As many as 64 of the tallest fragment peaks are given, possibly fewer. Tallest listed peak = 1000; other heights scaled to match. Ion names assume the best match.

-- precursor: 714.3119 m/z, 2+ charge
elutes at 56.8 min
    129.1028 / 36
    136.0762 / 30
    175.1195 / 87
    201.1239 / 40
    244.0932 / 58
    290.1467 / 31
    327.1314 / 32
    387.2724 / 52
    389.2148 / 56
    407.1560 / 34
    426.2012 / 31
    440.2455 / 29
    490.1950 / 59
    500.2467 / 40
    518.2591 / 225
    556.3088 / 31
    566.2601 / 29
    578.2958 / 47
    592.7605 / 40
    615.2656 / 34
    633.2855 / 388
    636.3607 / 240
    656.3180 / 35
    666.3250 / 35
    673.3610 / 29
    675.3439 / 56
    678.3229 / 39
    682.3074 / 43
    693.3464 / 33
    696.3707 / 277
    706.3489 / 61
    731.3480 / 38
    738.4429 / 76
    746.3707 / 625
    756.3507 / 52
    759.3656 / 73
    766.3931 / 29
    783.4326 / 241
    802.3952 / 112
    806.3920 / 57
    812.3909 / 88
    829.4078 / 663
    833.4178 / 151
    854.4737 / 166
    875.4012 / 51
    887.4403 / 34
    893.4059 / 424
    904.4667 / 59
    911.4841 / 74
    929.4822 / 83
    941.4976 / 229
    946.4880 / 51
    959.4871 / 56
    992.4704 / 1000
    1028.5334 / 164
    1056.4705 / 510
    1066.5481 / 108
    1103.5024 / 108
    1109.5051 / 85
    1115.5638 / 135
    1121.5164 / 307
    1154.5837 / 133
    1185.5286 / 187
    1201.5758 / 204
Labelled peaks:
175.1195 y1+ +R
290.1467 y2+ +D
389.2148 y3+ +V
518.2591 y4+ +E
633.2855 y5+ +D
746.3707 y6+ +L
893.4059 y7+ +M[+15.9949]
1056.4705 y8+ +Y
500.2467 y4-H2O+
829.4078 y7-CH4SO+
875.4012 y7-H2O+
992.4704 y8-CH4SO+
1121.5164 y9-CH4SO+
682.3074 prec-CH4SO++
407.1560 internal NEY
136.0762 Y immonium
Best candidate: GANEYM[+15.9949]LDEVDR [almost certain]
Molecular formula: C58H90N16O24S
Calculated monoisotopic mass: 1426.6035 Da
Backbone bonds with an ion: 8 of 11
From protein: T-complex protein 1 subunit alpha (BN1205_025520, B9PHJ9)
Measured neutral mass: 1426.609 Da

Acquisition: The study covers Homo sapiens and Toxoplasma gondii RH. Recorded for this sample: strain: RH AP2XII-1 mAID / AP2XI-2 mAID; material: infected human foreskin fibroblast cells; genotype: AP2XII-1 and AP2XI-2 conditional double knockdown (auxin-inducible degron); treatment: indole-3-acetic acid (AP2 depletion); time: 48 h; medium: DMEM with 10% fetal bovine serum. The protease used was trypsin. MS/MS acquired on Q Exactive HF.